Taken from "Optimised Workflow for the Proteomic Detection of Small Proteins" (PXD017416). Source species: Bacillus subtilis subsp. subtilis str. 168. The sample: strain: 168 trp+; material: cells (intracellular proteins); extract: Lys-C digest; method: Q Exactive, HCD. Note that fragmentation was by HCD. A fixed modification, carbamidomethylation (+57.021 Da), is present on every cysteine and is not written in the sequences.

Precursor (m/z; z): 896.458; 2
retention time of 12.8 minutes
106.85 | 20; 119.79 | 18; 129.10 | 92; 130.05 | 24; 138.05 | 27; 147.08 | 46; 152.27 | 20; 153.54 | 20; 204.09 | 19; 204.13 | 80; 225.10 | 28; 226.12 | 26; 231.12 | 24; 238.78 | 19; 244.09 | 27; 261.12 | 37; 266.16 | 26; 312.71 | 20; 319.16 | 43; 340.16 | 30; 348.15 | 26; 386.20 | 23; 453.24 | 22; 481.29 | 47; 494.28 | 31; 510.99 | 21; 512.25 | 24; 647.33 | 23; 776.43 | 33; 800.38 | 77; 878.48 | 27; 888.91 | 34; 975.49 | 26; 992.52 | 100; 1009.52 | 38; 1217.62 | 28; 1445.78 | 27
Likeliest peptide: KHSKPTQANPQGGISNQ
Confidence in the match: 99%
PTMs: none
Theoretical neutral mass: 1790.9024 Da
Cleavages seen: 8 of 16
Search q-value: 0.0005
Source protein: Large ribosomal subunit protein uL24 (rplX, P0CI78)
Organism: Bacillus subtilis
Residues whose order the peaks leave open: K1-H2, S3-K4, P5-A8, P10-Q11, G12-I14
Fragment ions:
147.08	y1
261.12	y2
348.15	y3
800.38	y8
266.16	b2
481.29	b4
878.48	b8
992.52	b9
1217.62	b11
130.05	y1-17
244.09	y2-17
975.49	b9-17
453.24	internal-PQGGI